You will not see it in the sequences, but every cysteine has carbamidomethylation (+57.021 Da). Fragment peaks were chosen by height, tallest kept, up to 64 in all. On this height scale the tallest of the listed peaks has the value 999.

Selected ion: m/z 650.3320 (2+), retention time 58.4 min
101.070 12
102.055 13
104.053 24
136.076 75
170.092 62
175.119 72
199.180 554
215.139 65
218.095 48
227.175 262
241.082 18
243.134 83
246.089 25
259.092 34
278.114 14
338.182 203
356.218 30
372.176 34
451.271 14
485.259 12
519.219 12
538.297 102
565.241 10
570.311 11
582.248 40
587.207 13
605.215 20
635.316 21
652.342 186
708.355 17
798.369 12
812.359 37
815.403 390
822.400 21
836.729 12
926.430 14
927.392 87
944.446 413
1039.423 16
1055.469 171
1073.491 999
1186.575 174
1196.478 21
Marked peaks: 175.119 -> y1 +R, 338.182 -> y2 +Y, 451.271 -> y3 +I, 538.297 -> y4 +S, 652.342 -> y5 +N, 815.403 -> y6 +Y, 944.446 -> y7 +E, 1073.491 -> y8 +E, 1186.575 -> y9 +L, 227.175 -> b2 +IL, 356.218 -> b3 +E, 485.259 -> b4 +E, 635.316 -> y5-NH3, 798.369 -> y6-NH3, 926.430 -> y7-H2O, 1055.469 -> y8-H2O, 199.180 -> a2, 215.139 -> int(LE-CO), 241.082 -> int(EE-H2O), 243.134 -> int(LE), 259.092 -> int(EE), 278.114 -> int(YN), 372.176 -> int(LEE), 102.055 -> imm. E, 136.076 -> imm. Y
Best match: ILEEYNSIYR, very strong, 99%
PTMs: none | Formula: C59H90N14O19 | Calculated monoisotopic mass: 1298.6507 Da | Cleavages seen: 9 of 9 | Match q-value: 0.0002 | Protein's organism: Drosophila melanogaster | Residues whose order the peaks leave open: none

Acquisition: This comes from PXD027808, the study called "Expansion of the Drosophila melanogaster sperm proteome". The sample material stems from Drosophila melanogaster. Proteolytic enzyme: trypsin. Spectra were acquired on Q Exactive.